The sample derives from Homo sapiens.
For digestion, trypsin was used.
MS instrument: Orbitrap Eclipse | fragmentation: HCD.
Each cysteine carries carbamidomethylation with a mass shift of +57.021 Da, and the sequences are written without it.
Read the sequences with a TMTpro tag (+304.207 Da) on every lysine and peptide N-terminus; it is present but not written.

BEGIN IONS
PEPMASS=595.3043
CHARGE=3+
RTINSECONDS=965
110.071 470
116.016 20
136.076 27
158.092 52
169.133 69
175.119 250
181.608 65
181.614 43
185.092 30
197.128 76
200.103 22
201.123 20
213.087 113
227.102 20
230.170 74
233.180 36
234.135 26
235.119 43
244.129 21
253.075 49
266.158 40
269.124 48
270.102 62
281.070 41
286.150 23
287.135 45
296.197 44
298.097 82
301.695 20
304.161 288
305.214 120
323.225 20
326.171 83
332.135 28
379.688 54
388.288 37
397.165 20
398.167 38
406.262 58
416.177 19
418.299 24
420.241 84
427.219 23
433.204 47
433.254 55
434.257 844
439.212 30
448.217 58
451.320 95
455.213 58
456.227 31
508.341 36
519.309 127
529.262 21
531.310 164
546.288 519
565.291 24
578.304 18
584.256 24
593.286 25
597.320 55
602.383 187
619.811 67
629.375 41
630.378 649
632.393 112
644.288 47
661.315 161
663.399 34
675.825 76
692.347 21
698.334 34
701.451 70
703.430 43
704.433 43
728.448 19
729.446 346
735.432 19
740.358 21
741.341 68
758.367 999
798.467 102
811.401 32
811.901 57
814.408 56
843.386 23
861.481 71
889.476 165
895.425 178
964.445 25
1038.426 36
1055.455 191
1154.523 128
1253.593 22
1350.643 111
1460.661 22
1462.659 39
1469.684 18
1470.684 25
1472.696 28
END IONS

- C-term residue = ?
  R = arginine.

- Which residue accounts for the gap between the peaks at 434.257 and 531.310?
  With a residue mass of 97.053, proline (P) matches the gap of 97.053.

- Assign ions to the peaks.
  175.12 = y(1)+; 304.16 = y(2)+; 433.20 = y(3)+; 546.29 = y(4)+; 661.32 = y(5)+; 758.37 = y(6)+; 379.69 = y(6)++; 895.43 = y(7)+; 448.22 = y(7)++; 1055.46 = y(8)+; 1154.52 = y(9)+; 1253.59 = y(10)+; 1350.64 = y(11)+; 675.83 = y(11)++; 434.26 = b(1)+; 531.31 = b(2)+; 630.38 = b(3)+; 729.45 = b(4)+; 889.48 = b(5)+; 619.81 = b(8)++; 158.09 = y(1)-NH3+; 286.15 = y(2)-H2O+; 287.14 = y(2)-NH3+; 416.18 = y(3)-NH3+; 529.26 = y(4)-NH3+; 644.29 = y(5)-NH3+; 740.36 = y(6)-H2O+; 741.34 = y(6)-NH3+; 439.21 = y(7)-H2O++; 1038.43 = y(8)-NH3+; 406.26 = a(1)+; 602.38 = a(3)+; 701.45 = a(4)+; 861.48 = a(5)+; 169.13 = int PV-CO; 185.09 = int PD-CO; 197.13 = int PV; 213.09 = int PD; 235.12 = int HP; 270.10 = int CH-CO; 296.20 = int PVV; 298.10 = int CH; 326.17 = int PDL; 397.17 = int VCH; 455.21 = int PDLE; 456.23 = int PVVC; 584.26 = int PDLEE; 593.29 = int PVVCH; 110.07 = imm(H); 305.21 = whole tag

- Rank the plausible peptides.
  1. EPVVCHPDLEER (99%)

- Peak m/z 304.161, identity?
  The peak at m/z 304.161 is assigned to y(2)+, which represents the last 2 residues (ER), charge 1+.

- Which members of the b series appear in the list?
  b1, b2, b3, b4, b5 and b8.